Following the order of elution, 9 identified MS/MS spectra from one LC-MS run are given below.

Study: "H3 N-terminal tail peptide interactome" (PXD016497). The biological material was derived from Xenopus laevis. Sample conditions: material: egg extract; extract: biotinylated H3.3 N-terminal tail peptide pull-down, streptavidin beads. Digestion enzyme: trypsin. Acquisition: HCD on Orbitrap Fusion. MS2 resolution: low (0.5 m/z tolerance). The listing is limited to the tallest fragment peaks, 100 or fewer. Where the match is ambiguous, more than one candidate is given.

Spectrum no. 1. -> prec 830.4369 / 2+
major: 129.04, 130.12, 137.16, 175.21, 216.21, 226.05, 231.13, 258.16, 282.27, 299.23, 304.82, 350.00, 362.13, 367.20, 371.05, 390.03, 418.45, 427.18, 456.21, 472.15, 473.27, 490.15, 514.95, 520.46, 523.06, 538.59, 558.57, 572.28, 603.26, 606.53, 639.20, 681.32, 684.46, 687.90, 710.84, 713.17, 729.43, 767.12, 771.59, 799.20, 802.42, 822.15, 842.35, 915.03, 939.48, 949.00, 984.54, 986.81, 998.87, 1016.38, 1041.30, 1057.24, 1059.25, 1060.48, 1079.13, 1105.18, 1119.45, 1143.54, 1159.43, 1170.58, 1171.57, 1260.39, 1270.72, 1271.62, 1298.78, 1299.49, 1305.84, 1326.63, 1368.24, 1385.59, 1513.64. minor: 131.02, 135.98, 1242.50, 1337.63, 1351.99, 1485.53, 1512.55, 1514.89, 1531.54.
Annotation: 362.13 -> y(3) +SQK, 490.15 -> y(4) +Q, 603.26 -> y(5) +L, 1159.43 -> y(10), 231.13 -> b(2) +ET, 713.17 -> b(6), 842.35 -> b(7) +E, 1170.58 -> b(10) +SQL, 1298.78 -> b(11) +Q, 1385.59 -> b(12) +S, 1513.64 -> b(13) +Q, 129.04 -> y(1)-H2O, 258.16 -> y(2)-NH3, 472.15 -> y(4)-H2O, 572.28 -> a(5), 1171.57 -> b(10) iso1
Top candidate: ETNRVLESQLQSQK (confidence 0.98)
Molecular formula: C68H118N22O26
Calculated monoisotopic mass: 1658.8588 Da
Matched intensity: 22%

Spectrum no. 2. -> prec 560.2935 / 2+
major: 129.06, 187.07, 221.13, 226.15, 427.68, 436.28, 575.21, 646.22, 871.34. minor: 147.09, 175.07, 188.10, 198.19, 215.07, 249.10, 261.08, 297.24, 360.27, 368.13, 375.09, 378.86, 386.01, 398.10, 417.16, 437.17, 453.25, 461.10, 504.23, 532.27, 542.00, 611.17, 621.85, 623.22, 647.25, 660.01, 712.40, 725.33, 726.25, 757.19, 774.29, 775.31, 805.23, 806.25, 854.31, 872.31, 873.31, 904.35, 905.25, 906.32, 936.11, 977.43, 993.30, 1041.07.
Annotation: 147.09 -> y(1) +K, 261.08 -> y(2) +N, 360.27 -> y(3) +V, 417.16 -> y(4) +G, 504.23 -> y(5) +S, 575.21 -> y(6) +A, 646.22 -> y(7) +A, 774.29 -> y(8) +Q, 871.34 -> y(9) +P, 436.28 -> y(9)²⁺, 249.10 -> b(2) +TF, 129.06 -> y(1)-H2O, 854.31 -> y(9)-NH3, 221.13 -> a(2), 647.25 -> y(7) iso1, 775.31 -> y(8) iso1, 872.31 -> y(9) iso1
Top candidate: TFPQAASGVNK (confidence 0.99)
Molecular formula: C49H78N14O16
Calculated monoisotopic mass: 1118.5720 Da
Matched intensity: 59%

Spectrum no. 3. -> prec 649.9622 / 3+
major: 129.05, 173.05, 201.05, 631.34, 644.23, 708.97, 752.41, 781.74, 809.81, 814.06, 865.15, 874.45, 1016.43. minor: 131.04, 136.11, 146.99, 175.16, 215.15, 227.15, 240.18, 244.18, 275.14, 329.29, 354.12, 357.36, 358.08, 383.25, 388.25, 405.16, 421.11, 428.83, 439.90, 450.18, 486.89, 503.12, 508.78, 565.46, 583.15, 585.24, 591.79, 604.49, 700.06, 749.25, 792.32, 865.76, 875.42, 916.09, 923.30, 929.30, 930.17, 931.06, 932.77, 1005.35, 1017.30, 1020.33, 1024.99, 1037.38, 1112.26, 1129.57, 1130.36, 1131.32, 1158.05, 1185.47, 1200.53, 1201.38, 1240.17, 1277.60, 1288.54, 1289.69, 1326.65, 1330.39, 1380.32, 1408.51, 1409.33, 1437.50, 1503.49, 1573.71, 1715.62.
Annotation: 175.16 -> y(1) +R, 275.14 -> y(4)²⁺ +ENM, 792.32 -> y(6) +DK, 929.30 -> y(7) +H, 1016.43 -> y(8) +S, 508.78 -> y(8)²⁺, 1129.57 -> y(9) +L, 565.46 -> y(9)²⁺, 1200.53 -> y(10) +A, 708.97 -> y(12)²⁺ +ES, 752.41 -> y(13)²⁺ +S, 809.81 -> y(14)²⁺ +D, 874.45 -> y(15)²⁺ +E, 931.06 -> y(16)²⁺ +L, 201.05 -> b(2) +SL, 591.79 -> y(10)-H2O²⁺, 173.05 -> a(2), 700.06 -> y(12)-H2O²⁺ or b(13)²⁺, 865.76 -> y(15)-NH3²⁺ or y(15)-H2O²⁺, 930.17 -> y(7) iso1, 1017.30 -> y(8) iso1
Top candidate: SLEDSESALSHDKENMR (confidence 0.99)
Molecular formula: C77H126N24O33S
Calculated monoisotopic mass: 1946.8640 Da
Matched intensity: 52%
Protein match: MGC80522 protein (zc3h7b.L, Q6DCZ5)

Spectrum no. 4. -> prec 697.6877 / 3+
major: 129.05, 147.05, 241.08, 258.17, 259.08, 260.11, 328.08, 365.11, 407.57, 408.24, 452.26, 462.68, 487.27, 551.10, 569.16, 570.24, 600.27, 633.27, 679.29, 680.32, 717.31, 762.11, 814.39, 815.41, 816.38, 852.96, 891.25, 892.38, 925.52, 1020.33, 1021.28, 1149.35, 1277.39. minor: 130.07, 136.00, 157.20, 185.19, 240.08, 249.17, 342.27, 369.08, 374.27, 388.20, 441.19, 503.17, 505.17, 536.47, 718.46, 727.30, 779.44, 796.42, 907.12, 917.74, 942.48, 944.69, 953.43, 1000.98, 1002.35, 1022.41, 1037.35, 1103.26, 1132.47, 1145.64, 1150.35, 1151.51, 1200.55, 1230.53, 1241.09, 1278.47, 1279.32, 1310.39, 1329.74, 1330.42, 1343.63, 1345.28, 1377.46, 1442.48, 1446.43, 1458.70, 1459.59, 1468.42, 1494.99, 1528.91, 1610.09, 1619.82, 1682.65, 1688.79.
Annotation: 147.05 -> y(1) +K, 374.27 -> y(3) +KV, 487.27 -> y(4) +I, 717.31 -> y(6) +TE, 814.39 -> y(7) +P, 407.57 -> y(7)²⁺, 942.48 -> y(8) +Q, 536.47 -> y(9)²⁺ +E, 1200.55 -> y(10) +E, 1329.74 -> y(11) +E, 1458.70 -> y(12) +E, 779.44 -> y(13)²⁺ +V, 633.27 -> b(5), 762.11 -> b(6) +E, 891.25 -> b(7) +E, 1020.33 -> b(8) +E, 1149.35 -> b(9) +E, 1277.39 -> b(10) +Q, 129.05 -> y(1)-H2O, 796.42 -> y(7)-H2O, 462.68 -> y(8)-H2O²⁺, 259.08 -> b(2)-NH3, 1002.35 -> b(8)-H2O, 679.29 -> b(11)-NH3²⁺ or b(11)-H2O²⁺, 718.46 -> y(6) iso1, 815.41 -> y(7) iso1, 892.38 -> b(7) iso1, 1021.28 -> b(8) iso1, 1150.35 -> b(9) iso1, 1278.47 -> b(10) iso1
Top candidate: KFEEVEEEEQPTEIKVK (confidence 0.99)
Molecular formula: C92H147N21O34
Calculated monoisotopic mass: 2090.0419 Da
Matched intensity: 52%

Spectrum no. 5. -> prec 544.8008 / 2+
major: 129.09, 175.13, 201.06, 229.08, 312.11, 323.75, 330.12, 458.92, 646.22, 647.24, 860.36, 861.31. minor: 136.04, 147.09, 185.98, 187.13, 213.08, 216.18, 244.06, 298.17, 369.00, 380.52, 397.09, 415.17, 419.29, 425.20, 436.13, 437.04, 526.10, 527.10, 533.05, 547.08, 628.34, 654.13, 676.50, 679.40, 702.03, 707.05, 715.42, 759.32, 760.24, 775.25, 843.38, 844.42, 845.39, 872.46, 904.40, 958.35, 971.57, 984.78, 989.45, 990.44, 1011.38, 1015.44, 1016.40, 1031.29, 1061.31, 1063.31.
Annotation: 175.13 -> y(1) +R, 436.13 -> y(4) +SSS, 646.22 -> y(6) +PI, 323.75 -> y(6)²⁺, 759.32 -> y(7) +L, 860.36 -> y(8) +T, 989.45 -> y(9) +E, 229.08 -> b(2) +VE, 330.12 -> b(3) +T, 244.06 -> y(2)-H2O, 628.34 -> y(6)-H2O, 843.38 -> y(8)-NH3, 971.57 -> y(9)-H2O, 312.11 -> b(3)-H2O, 425.20 -> b(4)-H2O, 201.06 -> a(2), 415.17 -> a(4), 647.24 -> y(6) iso1, 760.24 -> y(7) iso1, 990.44 -> y(9) iso1
Top candidate: VETLPISSSR (confidence 0.99)
Molecular formula: C46H81N13O17
Calculated monoisotopic mass: 1087.5873 Da
Matched intensity: 59%

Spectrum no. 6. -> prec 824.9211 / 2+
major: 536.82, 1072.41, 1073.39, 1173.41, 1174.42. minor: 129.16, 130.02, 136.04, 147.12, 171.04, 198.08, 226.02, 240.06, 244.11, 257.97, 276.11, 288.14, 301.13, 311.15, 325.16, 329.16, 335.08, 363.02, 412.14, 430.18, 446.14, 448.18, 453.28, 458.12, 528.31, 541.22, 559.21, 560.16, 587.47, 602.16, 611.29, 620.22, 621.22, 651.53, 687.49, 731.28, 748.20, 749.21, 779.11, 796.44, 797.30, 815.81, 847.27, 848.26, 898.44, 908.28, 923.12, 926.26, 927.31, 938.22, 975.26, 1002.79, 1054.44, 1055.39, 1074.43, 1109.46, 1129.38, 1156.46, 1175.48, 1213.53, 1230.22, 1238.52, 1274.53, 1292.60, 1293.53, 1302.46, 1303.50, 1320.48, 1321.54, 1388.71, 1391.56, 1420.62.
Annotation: 276.11 -> y(2) +EK, 620.22 -> y(5) +GTW, 748.20 -> y(6) +Q, 847.27 -> y(7) +V, 975.26 -> y(8) +Q, 1072.41 -> y(9) +P, 536.82 -> y(9)²⁺, 1173.41 -> y(10) +T, 1320.48 -> y(11) +F, 1391.56 -> y(12) +A, 171.04 -> b(2) +LG, 257.97 -> b(3) +S, 329.16 -> b(4) +A, 602.16 -> y(5)-H2O, 1054.44 -> y(9)-H2O, 1156.46 -> y(10)-NH3, 1302.46 -> y(11)-H2O, 240.06 -> b(3)-H2O, 311.15 -> b(4)-H2O, 458.12 -> b(5)-H2O, 559.21 -> b(6)-H2O, 301.13 -> a(4), 448.18 -> a(5), 815.81 -> parent-H2O²⁺, 621.22 -> y(5) iso1, 749.21 -> y(6) iso1, 848.26 -> y(7) iso1, 1073.39 -> y(9) iso1, 1174.42 -> y(10) iso1, 1321.54 -> y(11) iso1
Top candidate: LGSAFTPQVQGTWEK (confidence 0.99)
Molecular formula: C75H113N19O23
Calculated monoisotopic mass: 1647.8257 Da
Matched intensity: 67%
Protein match: Hemoglobin subunit beta-2-like (LOC108703093, A0A1L8EQ32)

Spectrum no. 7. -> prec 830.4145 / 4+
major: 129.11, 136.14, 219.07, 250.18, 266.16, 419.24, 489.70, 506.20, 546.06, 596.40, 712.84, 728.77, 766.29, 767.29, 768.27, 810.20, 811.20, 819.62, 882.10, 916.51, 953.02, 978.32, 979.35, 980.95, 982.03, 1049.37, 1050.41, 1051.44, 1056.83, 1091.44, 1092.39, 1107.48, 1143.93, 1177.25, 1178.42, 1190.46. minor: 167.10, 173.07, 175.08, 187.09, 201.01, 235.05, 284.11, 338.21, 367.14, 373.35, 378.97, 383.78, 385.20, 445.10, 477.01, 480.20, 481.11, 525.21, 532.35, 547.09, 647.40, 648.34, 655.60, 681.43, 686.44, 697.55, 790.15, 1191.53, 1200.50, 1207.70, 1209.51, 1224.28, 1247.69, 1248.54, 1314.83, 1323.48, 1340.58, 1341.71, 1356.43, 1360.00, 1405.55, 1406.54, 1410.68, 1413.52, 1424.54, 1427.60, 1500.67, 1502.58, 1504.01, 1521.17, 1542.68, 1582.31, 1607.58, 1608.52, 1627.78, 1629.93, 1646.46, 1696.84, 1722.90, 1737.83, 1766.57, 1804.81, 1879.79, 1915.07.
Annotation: 175.08 -> y(1) +R, 419.24 -> y(3) +PF, 506.20 -> y(4) +S, 766.29 -> y(6) +PY, 383.78 -> y(6)²⁺, 1049.37 -> y(9) +PSV, 525.21 -> y(9)²⁺, 1340.58 -> y(11) +YQ, 1427.60 -> y(12) +S, 367.14 -> b(4), 480.20 -> b(5) +L, 284.11 -> b(6)²⁺ +S, 810.20 -> b(8) +QD, 978.32 -> b(10) +PA, 489.70 -> b(10)²⁺, 1091.44 -> b(11) +I, 546.06 -> b(11)²⁺, 1190.46 -> b(12) +V, 1405.55 -> b(14) +QS, 1323.48 -> y(11)-NH3, 1410.68 -> y(12)-NH3, 980.95 -> b(21)-H2O²⁺, 136.14 -> immonium Y, 811.20 -> b(8) iso1, 979.35 -> b(10) iso1, 1092.39 -> b(11) iso1, 1191.53 -> b(12) iso1, 1341.71 -> y(11) iso1, 1406.54 -> b(14) iso1
Top candidate: ASHALSQDPAIVQSSLGSAASYQPSVPYSPFR (confidence 0.99)
Molecular formula: C147H224N40O48
Calculated monoisotopic mass: 3317.6317 Da
Matched intensity: 43%

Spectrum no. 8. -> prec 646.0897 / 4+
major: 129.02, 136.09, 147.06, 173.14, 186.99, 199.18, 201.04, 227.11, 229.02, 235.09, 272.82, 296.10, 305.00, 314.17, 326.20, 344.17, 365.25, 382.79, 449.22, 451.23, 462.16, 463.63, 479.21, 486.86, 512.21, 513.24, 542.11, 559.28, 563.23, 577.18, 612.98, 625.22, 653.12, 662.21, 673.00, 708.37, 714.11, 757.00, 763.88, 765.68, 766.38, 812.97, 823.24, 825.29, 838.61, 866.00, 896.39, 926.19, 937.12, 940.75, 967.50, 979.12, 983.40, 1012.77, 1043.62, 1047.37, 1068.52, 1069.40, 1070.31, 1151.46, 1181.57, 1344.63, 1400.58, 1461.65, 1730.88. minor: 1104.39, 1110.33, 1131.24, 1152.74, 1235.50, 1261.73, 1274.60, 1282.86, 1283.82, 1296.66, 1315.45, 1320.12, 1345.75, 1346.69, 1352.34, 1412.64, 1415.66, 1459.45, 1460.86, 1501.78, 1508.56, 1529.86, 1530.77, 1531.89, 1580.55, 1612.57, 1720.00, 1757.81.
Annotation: 147.06 -> y(1) +K, 563.23 -> y(4) +EMR, 662.21 -> y(5) +V, 825.29 -> y(6) +Y, 896.39 -> y(7) +A, 967.50 -> y(8) +A, 1068.52 -> y(9) +T, 1181.57 -> y(10) +L, 1344.63 -> y(11) +Y, 673.00 -> y(11)²⁺, 1459.45 -> y(12) +D, 1530.77 -> y(13) +A, 766.38 -> y(13)²⁺, 1730.88 -> y(15) +SL, 866.00 -> y(15)²⁺, 979.12 -> y(17)²⁺ +PE, 653.12 -> y(17)³⁺, 344.17 -> b(3) +SKQ, 512.21 -> b(5) +PA, 625.22 -> b(6) +I, 1400.58 -> b(13), 129.02 -> y(1)-H2O, 326.20 -> b(3)-H2O, 1131.24 -> b(21)-H2O²⁺, 449.22 -> y(11)³⁺ or y(7)²⁺, 136.09 -> immonium Y, 1069.40 -> y(9) iso1, 1345.75 -> y(11) iso1, 1531.89 -> y(13) iso1
Top candidate: SKQPAIPESLADYLTAAYVEMRK (confidence 0.99)
Molecular formula: C115H185N29O36S
Calculated monoisotopic mass: 2580.3258 Da
Matched intensity: 40%
Protein match: DNA replication licensing factor mcm7-B (mcm7-b, Q7ZXB1)

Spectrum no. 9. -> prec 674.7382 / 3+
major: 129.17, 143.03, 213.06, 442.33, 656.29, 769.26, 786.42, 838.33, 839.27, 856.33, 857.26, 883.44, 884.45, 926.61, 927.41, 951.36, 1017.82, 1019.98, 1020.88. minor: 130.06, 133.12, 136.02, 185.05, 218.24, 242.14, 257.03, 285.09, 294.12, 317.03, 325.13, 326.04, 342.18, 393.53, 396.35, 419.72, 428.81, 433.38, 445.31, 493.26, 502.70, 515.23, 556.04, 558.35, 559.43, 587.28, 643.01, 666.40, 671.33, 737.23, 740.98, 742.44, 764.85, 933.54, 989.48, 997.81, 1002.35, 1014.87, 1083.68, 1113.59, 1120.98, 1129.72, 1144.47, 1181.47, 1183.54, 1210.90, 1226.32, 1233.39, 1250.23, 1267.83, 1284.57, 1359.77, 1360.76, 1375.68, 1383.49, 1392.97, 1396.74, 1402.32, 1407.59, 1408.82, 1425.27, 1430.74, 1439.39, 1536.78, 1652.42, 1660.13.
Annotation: 218.24 -> y(2) +AK, 317.03 -> y(3) +V, 445.31 -> y(4) +K, 558.35 -> y(5) +I, 671.33 -> y(6) +I, 786.42 -> y(7) +D, 883.44 -> y(8) +P, 442.33 -> y(8)²⁺, 1083.68 -> y(10) +SI, 1359.77 -> y(12) +YL, 1430.74 -> y(13) +A, 926.61 -> y(17)²⁺, 129.17 -> y(1)-H2O, 769.26 -> y(7)-NH3, 143.03 -> a(2), 136.02 -> immonium Y, 559.43 -> y(5) iso1, 884.45 -> y(8) iso1, 1360.76 -> y(12) iso1
Top candidate: GLPPVQAYLSIPDIIKVAK (confidence 0.99)
Molecular formula: C96H160N22O25
Calculated monoisotopic mass: 2021.1925 Da
Matched intensity: 40%
Protein match: Pyruvate carboxylase (pc.L, A0A974D4L2)